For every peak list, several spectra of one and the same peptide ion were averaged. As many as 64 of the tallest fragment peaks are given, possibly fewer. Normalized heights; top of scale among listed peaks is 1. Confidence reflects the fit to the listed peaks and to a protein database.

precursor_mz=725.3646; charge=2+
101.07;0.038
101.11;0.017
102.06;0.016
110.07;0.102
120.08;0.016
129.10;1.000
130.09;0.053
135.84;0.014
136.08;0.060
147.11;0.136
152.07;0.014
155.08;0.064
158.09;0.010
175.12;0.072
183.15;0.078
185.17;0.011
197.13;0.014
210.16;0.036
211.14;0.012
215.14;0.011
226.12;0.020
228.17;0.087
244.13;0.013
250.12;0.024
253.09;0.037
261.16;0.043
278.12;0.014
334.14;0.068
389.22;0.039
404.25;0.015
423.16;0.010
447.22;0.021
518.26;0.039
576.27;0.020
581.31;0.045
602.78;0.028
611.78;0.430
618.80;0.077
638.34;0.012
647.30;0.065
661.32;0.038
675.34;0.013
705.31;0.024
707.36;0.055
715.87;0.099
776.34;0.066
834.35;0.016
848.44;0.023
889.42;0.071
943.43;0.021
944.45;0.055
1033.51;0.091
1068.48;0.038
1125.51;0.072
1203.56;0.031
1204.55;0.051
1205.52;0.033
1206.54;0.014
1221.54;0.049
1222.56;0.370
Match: KVPGY(ox)LEEEGANK 99%
Modified residues: oxidation on Y5 | Elemental formula: C63H100N16O23 | Taxon: Escherichia coli | Residues the ladder does not order: G10-A11
Explained peaks: y(1) 147.11, y(2) 261.16, y(4) 389.22, y(5) 518.26, y(6) 647.30, y(7) 776.34, y(8) 889.42, y(9) 1068.48, y(10) 1125.51, y(11) 1222.56, y(11) 2+ 611.78, y(12) 2+ 661.32, b(2) 228.17, y(1)-H2O 129.10, y(1)-NH3 130.09, y(2)-NH3 244.13, y(11)-H2O 1204.55, y(11)-H2O 2+ 602.78, b(2)-H2O 210.16, b(2)-NH3 211.14, a(1) 101.11, PG internal 155.08, VP internal 197.13, PGY(ox) internal 334.14, PGY(ox)L internal 447.22, PGY(ox)LE internal 576.27, PGY(ox)LEE internal 705.31, E immonium 102.06, Y immonium 136.08

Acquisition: Origin (species): Escherichia coli. Frag. method: HCD.